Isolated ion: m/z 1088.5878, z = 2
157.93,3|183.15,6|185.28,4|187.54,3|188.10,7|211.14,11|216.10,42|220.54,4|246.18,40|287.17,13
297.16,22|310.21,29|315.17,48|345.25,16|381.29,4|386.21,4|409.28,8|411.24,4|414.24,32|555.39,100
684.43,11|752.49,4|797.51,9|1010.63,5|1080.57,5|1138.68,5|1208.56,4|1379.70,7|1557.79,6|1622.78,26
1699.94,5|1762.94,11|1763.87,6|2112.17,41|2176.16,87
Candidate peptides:
- NTVVADM[Oxidation]YKQNVLEPLVVK [very high]
PTMs: oxidation on M7
Calculated monoisotopic mass: 2175.1609 Da
Bonds covered: 10 of 18
Taxon: Nitrososphaera viennensis
Residues whose order the peaks leave open: N1-T2, A5-K9, N11-V12, P15-L16, V18-K19
Peak annotations:
- y5, 555.39
- parent, 2176.16
- b3, 315.17
- b2, 216.10
- y2, 246.18
- b4, 414.24
- int PLV, 310.21
- b3-H2O, 297.16
- y3, 345.25
- a3, 287.17
- int PL, 211.14
- y15, 1762.94
- y6, 684.43
- y7, 797.51
- int PLVV, 409.28
- a2, 188.10
- b14-CH4SO, 1557.79
- int PL-CO, 183.15
- y9, 1010.63
- y10, 1138.68

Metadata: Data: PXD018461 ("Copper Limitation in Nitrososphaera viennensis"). Sample: Nitrososphaera viennensis EN76. Sample conditions: strain: EN76; material: cells; treatment: copper limitation (TETA chelator); time: 13 days; extract: TRIzol protein extract. The enzyme used for digestion was trypsin. The mass spectrometer used for acquisition was Q Exactive Plus. Where isotope peaks gave a fragment's charge, it was converted to its singly charged m/z.